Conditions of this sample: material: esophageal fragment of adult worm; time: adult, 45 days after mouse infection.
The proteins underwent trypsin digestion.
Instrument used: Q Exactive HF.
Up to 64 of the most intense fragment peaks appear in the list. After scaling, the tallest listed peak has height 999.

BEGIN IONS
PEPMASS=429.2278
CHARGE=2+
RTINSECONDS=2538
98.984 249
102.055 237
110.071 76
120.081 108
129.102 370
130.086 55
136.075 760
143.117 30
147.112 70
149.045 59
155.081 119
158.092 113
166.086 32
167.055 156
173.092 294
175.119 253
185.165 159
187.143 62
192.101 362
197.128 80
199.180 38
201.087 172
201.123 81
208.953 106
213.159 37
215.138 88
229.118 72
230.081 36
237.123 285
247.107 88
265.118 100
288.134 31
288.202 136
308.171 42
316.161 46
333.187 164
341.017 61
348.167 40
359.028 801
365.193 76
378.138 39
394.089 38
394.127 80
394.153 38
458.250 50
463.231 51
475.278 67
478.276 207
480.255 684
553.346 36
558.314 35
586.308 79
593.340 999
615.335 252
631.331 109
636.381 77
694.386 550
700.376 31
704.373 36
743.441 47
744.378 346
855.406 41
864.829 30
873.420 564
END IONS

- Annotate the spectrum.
  175.119 y1 +R
333.187 y3 +SA
480.255 y4 +F
593.340 y5 +I
694.386 y6 +T
265.118 b2 +YT
158.092 y1-NH3
316.161 y3-NH3
463.231 y4-NH3
247.107 b2-H2O
237.123 a2
120.081 imm. F
136.075 imm. Y

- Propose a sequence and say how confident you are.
  YTIFSAR (confidence 99%)

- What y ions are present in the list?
  y1, y3, y4, y5 and y6.

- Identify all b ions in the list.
  b2.